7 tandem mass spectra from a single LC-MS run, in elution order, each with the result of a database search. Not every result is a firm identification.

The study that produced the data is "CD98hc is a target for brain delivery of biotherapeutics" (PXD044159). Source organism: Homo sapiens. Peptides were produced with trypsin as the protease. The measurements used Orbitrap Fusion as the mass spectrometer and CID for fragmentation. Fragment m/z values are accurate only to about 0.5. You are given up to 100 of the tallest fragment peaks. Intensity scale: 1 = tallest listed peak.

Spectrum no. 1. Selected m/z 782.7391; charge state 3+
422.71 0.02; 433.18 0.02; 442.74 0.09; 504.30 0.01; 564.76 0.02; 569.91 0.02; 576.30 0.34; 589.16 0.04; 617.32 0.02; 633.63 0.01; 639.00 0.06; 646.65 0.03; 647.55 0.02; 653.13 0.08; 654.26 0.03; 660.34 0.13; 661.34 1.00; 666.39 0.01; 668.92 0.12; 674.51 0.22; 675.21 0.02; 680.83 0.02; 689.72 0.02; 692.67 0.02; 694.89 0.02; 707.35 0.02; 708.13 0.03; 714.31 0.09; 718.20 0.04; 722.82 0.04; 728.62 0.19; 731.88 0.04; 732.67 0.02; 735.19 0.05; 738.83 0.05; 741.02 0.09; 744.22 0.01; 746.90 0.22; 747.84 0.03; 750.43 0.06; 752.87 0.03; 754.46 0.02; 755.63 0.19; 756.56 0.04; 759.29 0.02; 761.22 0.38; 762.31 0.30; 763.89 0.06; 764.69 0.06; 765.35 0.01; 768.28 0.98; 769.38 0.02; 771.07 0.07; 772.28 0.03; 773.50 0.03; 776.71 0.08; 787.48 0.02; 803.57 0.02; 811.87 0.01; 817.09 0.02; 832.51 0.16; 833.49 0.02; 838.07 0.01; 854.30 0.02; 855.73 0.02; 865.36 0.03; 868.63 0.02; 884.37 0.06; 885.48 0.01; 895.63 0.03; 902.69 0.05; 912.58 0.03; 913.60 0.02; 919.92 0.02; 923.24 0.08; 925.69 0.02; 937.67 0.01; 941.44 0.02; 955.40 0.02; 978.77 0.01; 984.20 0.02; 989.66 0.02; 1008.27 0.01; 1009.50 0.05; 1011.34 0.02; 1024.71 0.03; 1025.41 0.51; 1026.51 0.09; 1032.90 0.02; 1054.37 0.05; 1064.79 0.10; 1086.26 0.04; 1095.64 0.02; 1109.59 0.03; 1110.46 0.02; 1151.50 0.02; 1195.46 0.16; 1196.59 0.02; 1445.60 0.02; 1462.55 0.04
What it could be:
#1 (+229.16)-VGPP(+15.99)GSNGNP(+15.99)GPP(+15.99)GPP(+15.99)GPSGK(+229.16)	moderate, 65%
Fragment assignments:
- y(7)(2+), 442.74
- y(10)(2+), 576.30
- b(11)-H2O(2+), 589.16
- y(4), 617.32
- y(12)(2+), 661.34
- y(13)(2+), 718.20
- b(14)(2+), 731.88
- y(14)(2+), 746.90
- prec-H2O(3+), 776.71
- y(6), 787.48
- b(17)(2+), 865.36
- y(7), 884.37
- y(7) 13C, 885.48
- y(8), 941.44
- y(20)(2+), 1009.50
- b(9), 1025.41
- b(9) 13C, 1026.51
- y(9), 1054.37
- y(10), 1151.50
- b(11), 1195.46
- b(11) 13C, 1196.59
- b(14), 1462.55

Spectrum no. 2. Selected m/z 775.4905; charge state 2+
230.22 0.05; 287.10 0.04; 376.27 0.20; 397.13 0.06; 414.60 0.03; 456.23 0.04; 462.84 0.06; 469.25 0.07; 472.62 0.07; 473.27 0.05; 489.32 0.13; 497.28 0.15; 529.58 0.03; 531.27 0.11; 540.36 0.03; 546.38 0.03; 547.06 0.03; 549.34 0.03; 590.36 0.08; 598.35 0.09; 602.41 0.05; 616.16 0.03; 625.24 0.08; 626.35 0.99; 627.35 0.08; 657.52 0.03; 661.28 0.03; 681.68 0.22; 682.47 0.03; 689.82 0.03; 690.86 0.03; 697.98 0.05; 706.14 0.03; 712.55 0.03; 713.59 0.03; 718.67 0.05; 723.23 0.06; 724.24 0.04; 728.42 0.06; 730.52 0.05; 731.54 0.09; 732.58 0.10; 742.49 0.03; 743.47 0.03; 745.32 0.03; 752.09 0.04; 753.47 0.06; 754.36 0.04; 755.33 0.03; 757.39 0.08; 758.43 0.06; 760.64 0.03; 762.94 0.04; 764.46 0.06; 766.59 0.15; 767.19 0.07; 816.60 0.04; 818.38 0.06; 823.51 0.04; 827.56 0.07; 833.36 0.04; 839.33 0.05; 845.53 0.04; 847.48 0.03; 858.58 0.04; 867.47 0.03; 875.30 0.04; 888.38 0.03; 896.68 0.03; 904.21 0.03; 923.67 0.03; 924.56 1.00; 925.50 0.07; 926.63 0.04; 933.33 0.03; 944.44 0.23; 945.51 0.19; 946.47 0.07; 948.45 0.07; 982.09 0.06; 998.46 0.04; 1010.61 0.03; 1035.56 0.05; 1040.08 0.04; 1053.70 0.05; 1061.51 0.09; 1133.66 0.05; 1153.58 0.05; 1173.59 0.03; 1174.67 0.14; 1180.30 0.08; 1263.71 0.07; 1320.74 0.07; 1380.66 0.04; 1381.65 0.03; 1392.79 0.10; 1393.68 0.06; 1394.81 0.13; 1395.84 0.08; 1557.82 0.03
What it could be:
#1 (+229.16)-GPLEPPQIIK(+229.16)	very high, 99%
Precursor error: +1.2 ppm | Bonds covered: 8 of 9 | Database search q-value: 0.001 | Protein: Rho guanine nucleotide exchange factor 6 (ARHGEF6, Q15052) | Taxon: Homo sapiens
Fragment assignments:
- b(1), 287.10
- y(1), 376.27
- a(3), 469.25
- y(2), 489.32
- b(3), 497.28
- a(4), 598.35
- y(3), 602.41
- b(4), 626.35
- b(4) 13C, 627.35
- y(4)-H2O, 712.55
- y(4), 730.52
- prec-H2O(2+), 766.59
- y(5), 827.56
- y(6), 924.56
- y(6) 13C, 925.50
- b(7), 948.45
- y(7)-H2O, 1035.56
- y(7), 1053.70
- b(8), 1061.51
- b(9), 1174.67
- y(9), 1263.71

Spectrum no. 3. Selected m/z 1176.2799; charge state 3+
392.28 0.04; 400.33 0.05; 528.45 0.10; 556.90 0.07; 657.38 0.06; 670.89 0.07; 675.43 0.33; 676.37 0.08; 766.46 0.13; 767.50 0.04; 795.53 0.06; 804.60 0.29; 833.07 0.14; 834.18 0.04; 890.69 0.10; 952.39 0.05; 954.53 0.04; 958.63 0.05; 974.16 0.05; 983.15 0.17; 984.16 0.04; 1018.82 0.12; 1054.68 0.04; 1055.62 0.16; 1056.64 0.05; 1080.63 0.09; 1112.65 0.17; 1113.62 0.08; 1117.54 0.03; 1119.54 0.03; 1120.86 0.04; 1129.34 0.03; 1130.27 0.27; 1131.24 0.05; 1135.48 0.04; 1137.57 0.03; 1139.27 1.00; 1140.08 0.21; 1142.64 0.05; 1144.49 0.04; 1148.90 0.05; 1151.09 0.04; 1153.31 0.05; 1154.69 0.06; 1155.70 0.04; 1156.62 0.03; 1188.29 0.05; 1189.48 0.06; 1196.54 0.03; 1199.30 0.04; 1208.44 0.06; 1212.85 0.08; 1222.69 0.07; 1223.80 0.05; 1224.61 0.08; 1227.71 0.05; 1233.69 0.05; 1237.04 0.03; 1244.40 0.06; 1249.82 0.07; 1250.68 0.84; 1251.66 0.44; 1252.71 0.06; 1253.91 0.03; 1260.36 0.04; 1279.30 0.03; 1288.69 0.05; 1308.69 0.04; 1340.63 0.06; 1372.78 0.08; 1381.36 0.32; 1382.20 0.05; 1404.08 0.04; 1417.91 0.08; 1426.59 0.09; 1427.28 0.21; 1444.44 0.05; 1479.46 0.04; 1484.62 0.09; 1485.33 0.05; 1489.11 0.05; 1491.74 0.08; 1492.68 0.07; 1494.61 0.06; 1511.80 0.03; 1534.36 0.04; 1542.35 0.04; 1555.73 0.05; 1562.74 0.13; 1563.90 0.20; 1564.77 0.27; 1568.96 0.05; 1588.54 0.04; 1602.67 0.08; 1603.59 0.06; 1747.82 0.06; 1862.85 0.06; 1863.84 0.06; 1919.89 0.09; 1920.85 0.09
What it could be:
#1 (+229.16)-GIP(+15.99)GPVGEQGLP(+15.99)GAAGQDGPP(+15.99)GPMGP(+15.99)P(+15.99)GLP(+15.99)GLK(+229.16)	low, 60%
#2 (+229.16)-GIP(+15.99)GPVGEQGLP(+15.99)GAAGQDGP(+15.99)PGPMGP(+15.99)P(+15.99)GLP(+15.99)GLK(+229.16)	very low, 10%
The doubt is over which residue is modified.
Fragment assignments (first sequence):
- b(2), 400.33
- y(8)(2+) or y(3)-H2O, 528.45
- y(9)(2+), 556.90
- y(11)(2+), 670.89
- b(6), 766.46
- b(6) 13C, 767.50
- y(14)(2+), 804.60
- y(15)(2+), 833.07
- y(16)(2+), 890.69
- y(17)(2+), 954.53
- y(18)(2+), 983.15
- y(19)(2+), 1018.82
- y(8), 1055.62
- b(9), 1080.63
- y(9), 1112.65
- y(9) 13C, 1113.62
- y(22)-H2O(2+), 1130.27
- b(10), 1137.57
- y(22)(2+), 1139.27
- b(23)(2+), 1142.64
- a(11), 1222.69
- b(11)-NH3, 1233.69
- b(11), 1250.68
- b(11) 13C, 1251.66
- y(27)(2+), 1381.36
- y(29)(2+), 1479.46
- b(15), 1562.74
- y(31)(2+), 1564.77
- b(17), 1747.82
- b(18), 1862.85
- b(18) 13C, 1863.84
- b(19), 1919.89
- b(19) 13C, 1920.85

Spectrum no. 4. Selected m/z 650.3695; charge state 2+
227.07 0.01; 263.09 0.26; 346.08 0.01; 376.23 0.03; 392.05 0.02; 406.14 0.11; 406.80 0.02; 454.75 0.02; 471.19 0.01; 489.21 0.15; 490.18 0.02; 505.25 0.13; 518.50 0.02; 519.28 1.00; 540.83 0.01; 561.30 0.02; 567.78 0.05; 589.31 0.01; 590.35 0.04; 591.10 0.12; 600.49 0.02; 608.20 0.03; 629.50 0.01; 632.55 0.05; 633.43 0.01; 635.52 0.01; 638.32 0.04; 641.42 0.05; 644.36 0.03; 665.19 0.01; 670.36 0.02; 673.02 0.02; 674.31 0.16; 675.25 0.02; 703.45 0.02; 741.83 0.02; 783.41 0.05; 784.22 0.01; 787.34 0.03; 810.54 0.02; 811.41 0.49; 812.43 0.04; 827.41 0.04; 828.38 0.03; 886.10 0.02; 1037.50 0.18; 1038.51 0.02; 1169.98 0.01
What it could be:
#1 (+229.16)-AIFLHPEPF	high, 90%
#2 (+229.16)-ALFLHPEPF	very low, 5%
Leucine and isoleucine cannot be told apart here.
Precursor error: +1.4 ppm | Bonds covered: 4 of 8 | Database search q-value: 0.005
Fragment assignments (first sequence):
- y(2), 263.09
- b(5)(2+), 406.14
- y(4), 489.21
- y(4) 13C, 490.18
- b(7)(2+), 519.28
- b(8)(2+), 567.78
- y(5)-H2O, 608.20
- prec-H2O(2+), 641.42
- b(4), 674.31
- b(4) 13C, 675.25
- a(5), 783.41
- b(5), 811.41
- b(5) 13C, 812.43
- b(7), 1037.50
- b(7) 13C, 1038.51

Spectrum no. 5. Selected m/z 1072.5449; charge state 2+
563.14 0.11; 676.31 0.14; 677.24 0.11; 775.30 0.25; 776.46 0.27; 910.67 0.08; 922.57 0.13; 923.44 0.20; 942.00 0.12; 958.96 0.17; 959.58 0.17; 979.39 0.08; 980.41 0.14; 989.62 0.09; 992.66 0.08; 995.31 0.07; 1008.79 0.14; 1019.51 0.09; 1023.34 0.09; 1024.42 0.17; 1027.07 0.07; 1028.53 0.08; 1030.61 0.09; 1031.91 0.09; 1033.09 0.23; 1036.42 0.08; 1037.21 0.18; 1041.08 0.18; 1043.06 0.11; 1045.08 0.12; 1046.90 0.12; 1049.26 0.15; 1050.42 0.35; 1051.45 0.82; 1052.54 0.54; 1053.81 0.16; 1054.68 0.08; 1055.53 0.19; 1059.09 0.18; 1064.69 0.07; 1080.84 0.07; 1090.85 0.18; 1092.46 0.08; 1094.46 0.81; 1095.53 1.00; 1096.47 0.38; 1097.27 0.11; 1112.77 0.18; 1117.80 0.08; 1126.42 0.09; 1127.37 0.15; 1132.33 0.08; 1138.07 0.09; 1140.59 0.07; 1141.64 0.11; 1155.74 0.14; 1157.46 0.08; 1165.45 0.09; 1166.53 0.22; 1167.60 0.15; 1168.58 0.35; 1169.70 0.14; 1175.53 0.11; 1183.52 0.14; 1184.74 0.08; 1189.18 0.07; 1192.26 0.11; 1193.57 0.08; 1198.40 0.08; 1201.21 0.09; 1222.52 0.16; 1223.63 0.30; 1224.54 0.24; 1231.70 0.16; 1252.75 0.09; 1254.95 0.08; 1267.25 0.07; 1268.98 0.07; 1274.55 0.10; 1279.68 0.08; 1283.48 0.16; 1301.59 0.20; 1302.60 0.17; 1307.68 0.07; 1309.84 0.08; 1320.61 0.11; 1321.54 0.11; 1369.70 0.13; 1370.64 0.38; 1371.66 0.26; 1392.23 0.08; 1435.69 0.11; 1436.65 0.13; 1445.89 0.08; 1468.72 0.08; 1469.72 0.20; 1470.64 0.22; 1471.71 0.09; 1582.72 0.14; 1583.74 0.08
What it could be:
#1 DFHYIVFGAPGTYNWK(+229.16)	high, 85%
Precursor error: +1.0 ppm | Bonds covered: 6 of 15 | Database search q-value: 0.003 | Protein: Integrin alpha-6 (ITGA6, P23229) | Taxon: Homo sapiens
Fragment assignments:
- b(4), 563.14
- y(3) or b(5), 676.31
- b(6), 775.30
- b(7) or y(5)-H2O, 922.57
- y(5)-NH3, 923.44
- y(6)-NH3, 980.41
- b(9), 1050.42
- y(7), 1094.46
- y(8), 1165.45
- y(9), 1222.52
- y(10), 1369.70
- b(14), 1582.72
- b(14) 13C, 1583.74

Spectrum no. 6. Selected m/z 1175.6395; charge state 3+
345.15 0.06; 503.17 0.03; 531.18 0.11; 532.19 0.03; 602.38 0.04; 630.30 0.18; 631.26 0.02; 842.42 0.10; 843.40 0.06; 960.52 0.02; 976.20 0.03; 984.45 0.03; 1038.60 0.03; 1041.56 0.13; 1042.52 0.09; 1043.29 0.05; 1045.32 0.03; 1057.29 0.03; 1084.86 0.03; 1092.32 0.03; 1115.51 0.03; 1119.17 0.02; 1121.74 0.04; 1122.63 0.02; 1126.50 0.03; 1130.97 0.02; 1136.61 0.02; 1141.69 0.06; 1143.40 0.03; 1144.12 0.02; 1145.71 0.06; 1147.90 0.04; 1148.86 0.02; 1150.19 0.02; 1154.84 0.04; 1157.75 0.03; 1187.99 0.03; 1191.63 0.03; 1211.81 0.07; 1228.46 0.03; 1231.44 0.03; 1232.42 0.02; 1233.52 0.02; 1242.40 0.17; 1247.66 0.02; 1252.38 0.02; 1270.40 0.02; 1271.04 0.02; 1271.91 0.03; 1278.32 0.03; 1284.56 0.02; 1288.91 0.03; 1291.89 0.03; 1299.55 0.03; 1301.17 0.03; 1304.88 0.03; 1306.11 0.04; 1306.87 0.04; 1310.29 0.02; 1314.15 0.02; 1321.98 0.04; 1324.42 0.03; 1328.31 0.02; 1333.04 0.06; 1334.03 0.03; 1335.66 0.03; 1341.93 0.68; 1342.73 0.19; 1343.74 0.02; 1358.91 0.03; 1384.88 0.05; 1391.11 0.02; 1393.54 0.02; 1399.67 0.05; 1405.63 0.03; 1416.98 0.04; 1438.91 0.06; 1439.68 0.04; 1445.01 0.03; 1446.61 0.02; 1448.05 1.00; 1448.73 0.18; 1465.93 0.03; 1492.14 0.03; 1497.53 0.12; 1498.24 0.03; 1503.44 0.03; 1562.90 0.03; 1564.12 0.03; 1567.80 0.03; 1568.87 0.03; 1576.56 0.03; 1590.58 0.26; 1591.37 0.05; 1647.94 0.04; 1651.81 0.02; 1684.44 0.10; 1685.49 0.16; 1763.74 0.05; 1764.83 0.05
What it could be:
#1 (+229.16)-DWVPDAAGTSLYVRPVLIGNEPSLGVSQPTR selected as M+1	high, 90%
Bonds covered: 9 of 30 | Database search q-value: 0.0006 | Protein: Branched-chain-amino-acid aminotransferase, mitochondrial (BCAT2, O15382) | Taxon: Homo sapiens
Fragment assignments:
- b(1), 345.15
- b(2), 531.18
- b(2) 13C, 532.19
- a(3), 602.38
- b(3), 630.30
- b(3) 13C, 631.26
- b(5), 842.42
- b(5) 13C, 843.40
- y(18)(2+), 960.52
- b(7), 984.45
- y(10) or b(8), 1041.56
- y(22)(2+), 1191.63
- y(23)(2+) or b(21)(2+), 1242.40
- y(12), 1284.56
- y(26)(2+), 1341.93
- y(28)(2+), 1448.05
- y(29)(2+), 1497.53
- y(15), 1567.80
- y(15) 13C, 1568.87
- y(30)(2+), 1590.58

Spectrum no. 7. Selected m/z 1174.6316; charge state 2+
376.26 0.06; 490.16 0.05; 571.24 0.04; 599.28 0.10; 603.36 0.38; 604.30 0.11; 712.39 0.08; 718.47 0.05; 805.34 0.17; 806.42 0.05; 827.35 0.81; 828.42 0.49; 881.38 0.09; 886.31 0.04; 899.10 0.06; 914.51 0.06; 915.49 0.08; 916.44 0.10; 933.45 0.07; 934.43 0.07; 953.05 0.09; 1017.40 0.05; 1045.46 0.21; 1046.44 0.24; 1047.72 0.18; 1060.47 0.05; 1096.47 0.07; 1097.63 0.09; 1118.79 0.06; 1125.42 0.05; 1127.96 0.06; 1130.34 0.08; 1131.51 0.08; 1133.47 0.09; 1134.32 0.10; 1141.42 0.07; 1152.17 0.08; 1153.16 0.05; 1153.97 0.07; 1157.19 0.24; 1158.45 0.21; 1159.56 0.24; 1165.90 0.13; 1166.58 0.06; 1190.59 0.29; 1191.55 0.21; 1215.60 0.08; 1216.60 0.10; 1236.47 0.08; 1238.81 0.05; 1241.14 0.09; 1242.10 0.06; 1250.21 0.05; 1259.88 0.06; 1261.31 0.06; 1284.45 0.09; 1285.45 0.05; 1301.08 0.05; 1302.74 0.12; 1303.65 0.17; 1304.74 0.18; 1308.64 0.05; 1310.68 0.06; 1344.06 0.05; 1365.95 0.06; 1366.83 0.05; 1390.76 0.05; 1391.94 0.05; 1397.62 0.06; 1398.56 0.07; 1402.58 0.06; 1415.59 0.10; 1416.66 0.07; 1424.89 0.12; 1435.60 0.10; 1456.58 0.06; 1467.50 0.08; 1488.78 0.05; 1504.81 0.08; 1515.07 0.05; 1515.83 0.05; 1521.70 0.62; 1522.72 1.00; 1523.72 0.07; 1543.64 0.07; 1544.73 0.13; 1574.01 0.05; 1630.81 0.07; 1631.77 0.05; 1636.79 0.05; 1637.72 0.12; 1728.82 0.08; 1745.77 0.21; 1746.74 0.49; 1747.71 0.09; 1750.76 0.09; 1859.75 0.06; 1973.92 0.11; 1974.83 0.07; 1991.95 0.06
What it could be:
#1 (+229.16)-PGSQLDSMLGSLQSDLNK(+229.16)	very high, 99%
Precursor error: +1.2 ppm | Bonds covered: 14 of 17 | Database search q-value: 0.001 | Protein: Paxillin (PXN, P49023) | Taxon: Homo sapiens
Fragment assignments:
- y(1), 376.26
- y(2), 490.16
- a(4), 571.24
- b(4), 599.28
- y(3), 603.36
- y(3) 13C, 604.30
- b(5), 712.39
- y(4), 718.47
- y(5), 805.34
- y(5) 13C, 806.42
- b(6), 827.35
- b(6) 13C, 828.42
- a(7), 886.31
- b(7), 914.51
- y(6)-H2O, 915.49
- y(6)-NH3, 916.44
- y(6), 933.45
- a(8), 1017.40
- b(8), 1045.46
- y(7), 1046.44
- y(8), 1133.47
- b(9)-NH3, 1141.42
- b(9), 1158.45
- y(9), 1190.59
- y(9) 13C, 1191.55
- b(10), 1215.60
- y(10), 1303.65
- b(12)-H2O, 1397.62
- b(12)-NH3, 1398.56
- b(12), 1415.59
- y(12), 1521.70
- b(13), 1543.64
- b(14), 1630.81
- b(14) 13C, 1631.77
- y(13), 1636.79
- b(15)-NH3, 1728.82
- b(15), 1745.77